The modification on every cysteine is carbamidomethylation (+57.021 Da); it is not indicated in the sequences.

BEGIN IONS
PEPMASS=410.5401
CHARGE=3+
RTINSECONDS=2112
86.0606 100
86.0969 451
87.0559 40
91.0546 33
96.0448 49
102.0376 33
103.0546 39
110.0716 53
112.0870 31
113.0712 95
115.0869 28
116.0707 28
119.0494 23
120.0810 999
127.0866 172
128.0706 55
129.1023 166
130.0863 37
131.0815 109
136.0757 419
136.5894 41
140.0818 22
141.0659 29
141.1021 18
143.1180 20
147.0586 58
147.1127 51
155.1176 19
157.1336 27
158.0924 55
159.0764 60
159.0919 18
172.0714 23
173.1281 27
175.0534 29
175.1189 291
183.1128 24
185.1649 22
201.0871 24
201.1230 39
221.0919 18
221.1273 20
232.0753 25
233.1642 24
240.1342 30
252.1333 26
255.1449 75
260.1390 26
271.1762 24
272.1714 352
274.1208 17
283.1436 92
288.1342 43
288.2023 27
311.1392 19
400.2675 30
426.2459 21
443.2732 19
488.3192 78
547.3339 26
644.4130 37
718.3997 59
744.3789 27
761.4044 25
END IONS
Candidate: GTFYGNFK[Carbamyl]PR [probable]
Modified residues: carbamylation on K8
Molecular formula: C57H80N16O15
Mass error: -0.4 ppm
Matched intensity: 56%
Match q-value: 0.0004
Precursor neutral mass: 1228.598 Da
Order not fixed by the main ion series: G1-T2, F3-Y4, G5-F7
Labelled peaks:
m/z 120.0810: imm F
m/z 136.0757: imm Y
m/z 272.1714: y2+
m/z 175.1189: y1+
m/z 131.0815: a2+
m/z 283.1436: int FY-CO
m/z 255.1449: y2-NH3+
m/z 159.0764: b2+
m/z 158.0924: y1-NH3+
m/z 288.1342: b3-H2O+
m/z 136.5894: y2++
m/z 87.0559: imm N
m/z 112.0870: imm R-NH3
m/z 141.0659: b2-H2O+
m/z 744.3789: y6-NH3+
m/z 761.4044: y6+
m/z 172.0714: int GN
m/z 426.2459: y3-NH3+
m/z 311.1392: int FY
m/z 443.2732: y3+
m/z 221.0919: int YG

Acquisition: The digestion used trypsin. Precursors were fragmented using HCD.